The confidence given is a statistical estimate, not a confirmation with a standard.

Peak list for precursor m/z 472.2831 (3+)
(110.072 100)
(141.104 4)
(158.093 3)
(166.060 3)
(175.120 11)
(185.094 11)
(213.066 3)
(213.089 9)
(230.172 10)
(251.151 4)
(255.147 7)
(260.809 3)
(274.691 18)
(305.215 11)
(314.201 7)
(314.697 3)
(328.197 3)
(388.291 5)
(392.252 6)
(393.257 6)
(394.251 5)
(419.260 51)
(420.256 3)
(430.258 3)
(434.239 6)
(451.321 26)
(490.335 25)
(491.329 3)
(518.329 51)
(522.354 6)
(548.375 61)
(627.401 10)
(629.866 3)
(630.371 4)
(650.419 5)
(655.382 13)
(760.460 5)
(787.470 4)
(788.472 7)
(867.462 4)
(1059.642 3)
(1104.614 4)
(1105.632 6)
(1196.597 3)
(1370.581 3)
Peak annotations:
- immonium H, 110.072
- y2, 548.375
- b2, 518.329
- b1, 419.260
- y1, 451.321
- a2, 490.335
- y2²⁺, 274.691
- b3, 655.382
- int(PD-CO), 185.094
- cleaved tag, 305.215
- a3, 627.401
- int(PD), 213.089
- b5²⁺, 434.239
- y4, 760.460
- b5, 867.462
- b3²⁺, 328.197
Sequence: (tmtpro)-NVHPDPK(tmtpro)
How sure: 95%
Mods: a TMTpro tag on the N-terminus and a TMTpro tag on K7; Chemical formula: C51[13C]14H105N13[15N]4O17; Calculated mass: 1413.8225 Da; Explained intensity: 74%; Cleavages seen: 5 of 6; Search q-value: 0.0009; Source protein: G-protein coupled receptor-associated protein LMBRD2 (Lmbrd2, Q8C561); Position in protein: 615-621; Organism: Mus musculus; Stretches of unproven order: P4-D5

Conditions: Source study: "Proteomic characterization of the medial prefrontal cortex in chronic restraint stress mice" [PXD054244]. The sample was taken from Mus musculus. The sample: material: medial prefrontal cortex. Digestion of the proteins employed trypsin. Data were collected on Orbitrap Fusion Lumos.